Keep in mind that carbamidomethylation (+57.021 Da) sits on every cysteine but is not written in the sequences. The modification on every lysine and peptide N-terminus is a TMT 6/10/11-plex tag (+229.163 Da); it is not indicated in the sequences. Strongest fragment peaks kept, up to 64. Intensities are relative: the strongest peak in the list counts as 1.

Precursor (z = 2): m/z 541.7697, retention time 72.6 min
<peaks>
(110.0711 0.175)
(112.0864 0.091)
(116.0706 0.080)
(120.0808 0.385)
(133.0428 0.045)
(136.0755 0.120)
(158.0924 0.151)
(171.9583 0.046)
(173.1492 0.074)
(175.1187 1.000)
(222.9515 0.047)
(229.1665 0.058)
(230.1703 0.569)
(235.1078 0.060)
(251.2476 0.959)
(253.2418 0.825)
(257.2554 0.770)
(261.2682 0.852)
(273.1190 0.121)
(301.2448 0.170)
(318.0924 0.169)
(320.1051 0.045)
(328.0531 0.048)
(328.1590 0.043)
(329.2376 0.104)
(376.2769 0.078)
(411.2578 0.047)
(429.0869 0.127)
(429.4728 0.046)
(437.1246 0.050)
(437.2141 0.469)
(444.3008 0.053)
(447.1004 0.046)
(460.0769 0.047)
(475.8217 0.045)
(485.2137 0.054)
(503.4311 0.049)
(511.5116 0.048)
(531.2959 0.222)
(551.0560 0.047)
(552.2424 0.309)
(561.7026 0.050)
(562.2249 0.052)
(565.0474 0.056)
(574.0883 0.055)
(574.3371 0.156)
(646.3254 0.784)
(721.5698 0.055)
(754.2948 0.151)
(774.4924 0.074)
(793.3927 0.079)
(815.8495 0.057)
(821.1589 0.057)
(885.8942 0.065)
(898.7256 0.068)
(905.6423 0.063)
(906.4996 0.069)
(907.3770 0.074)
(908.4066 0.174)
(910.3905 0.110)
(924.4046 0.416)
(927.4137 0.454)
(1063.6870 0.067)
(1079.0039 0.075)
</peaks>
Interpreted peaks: 175.1187 [y1 +R], 437.2141 [y3 +FD], 552.2424 [y4 +D], 754.2948 [y6 +SD], 329.2376 [b1 +V], 531.2959 [b3 +SD], 646.3254 [b4 +D], 793.3927 [b5 +F], 158.0924 [y1-17], 273.1190 [y2-17], 301.2448 [a1], 318.0924 [int SDD], 112.0864 [imm(R-17)], 120.0808 [imm(F)], 230.1703 [cleaved tag]
Putative IDs:
  VSDDFDR	probable, 95%
Mods: only the fixed ones
Theoretical neutral mass: 1081.5243 Da
Precursor error: +0.5 ppm
Backbone bonds with an ion: 5 of 6
Measured neutral mass: 1081.525 Da
Order not fixed by the main ion series: S2-D3

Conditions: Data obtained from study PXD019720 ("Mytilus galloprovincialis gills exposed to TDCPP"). The sample analysed here came from Mytilus galloprovincialis. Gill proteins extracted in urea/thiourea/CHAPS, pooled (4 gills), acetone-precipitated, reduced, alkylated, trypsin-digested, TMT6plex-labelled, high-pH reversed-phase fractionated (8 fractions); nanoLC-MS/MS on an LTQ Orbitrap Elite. The sample: run type: fraction series; material: gills; mixed conditions: control, solvent control (acetone) and TDCPP 10 µg/L at 7 and 28 days; extract: high pH reversed-phase peptide fraction; fraction: fraction 1. Peptides were produced with trypsin as the protease. Data acquired on LTQ Orbitrap Elite.